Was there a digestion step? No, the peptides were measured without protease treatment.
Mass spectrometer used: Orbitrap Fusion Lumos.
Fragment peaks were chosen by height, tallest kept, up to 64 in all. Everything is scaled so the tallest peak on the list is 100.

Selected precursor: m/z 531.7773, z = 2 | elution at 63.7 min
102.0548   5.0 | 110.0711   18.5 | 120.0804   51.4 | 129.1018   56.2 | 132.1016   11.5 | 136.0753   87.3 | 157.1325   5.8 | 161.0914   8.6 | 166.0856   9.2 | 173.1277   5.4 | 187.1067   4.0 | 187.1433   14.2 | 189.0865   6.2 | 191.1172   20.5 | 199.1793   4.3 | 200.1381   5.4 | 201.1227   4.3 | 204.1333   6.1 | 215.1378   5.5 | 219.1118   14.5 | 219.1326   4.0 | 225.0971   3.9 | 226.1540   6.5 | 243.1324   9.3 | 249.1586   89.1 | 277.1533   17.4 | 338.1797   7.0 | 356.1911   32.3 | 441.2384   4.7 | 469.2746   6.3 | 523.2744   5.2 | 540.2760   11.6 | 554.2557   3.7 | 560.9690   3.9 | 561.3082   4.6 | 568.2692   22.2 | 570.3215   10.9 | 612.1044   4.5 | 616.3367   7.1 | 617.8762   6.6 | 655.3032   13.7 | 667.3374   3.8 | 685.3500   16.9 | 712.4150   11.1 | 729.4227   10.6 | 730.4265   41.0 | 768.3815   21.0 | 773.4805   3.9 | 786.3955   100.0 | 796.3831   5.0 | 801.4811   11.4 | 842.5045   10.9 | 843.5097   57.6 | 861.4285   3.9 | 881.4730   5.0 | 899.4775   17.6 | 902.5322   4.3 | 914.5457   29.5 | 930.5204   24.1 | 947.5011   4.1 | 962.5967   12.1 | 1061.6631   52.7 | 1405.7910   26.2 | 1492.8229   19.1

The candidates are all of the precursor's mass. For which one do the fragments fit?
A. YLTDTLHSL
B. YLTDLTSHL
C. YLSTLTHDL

Answer: A (YLTDTLHSL).

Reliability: firm
Identified fragments: imm. H = 110.0711 | y1 = 132.1016 | imm. Y = 136.0753 | int(LT-CO) = 187.1433 | y2-H2O = 201.1227 | int(LT) = 215.1378 | y2 = 219.1326 | int(HS) = 225.0971 | a2 = 249.1586 | b2 = 277.1533 | y3-H2O = 338.1797 | y3 = 356.1911 | y8-H2O++ = 441.2384 | y4 = 469.2746 | y5 = 570.3215 | y6-H2O = 667.3374 | y6 = 685.3500 | y7-H2O = 768.3815 | y7 = 786.3955 | y8-H2O = 881.4730 | y8 = 899.4775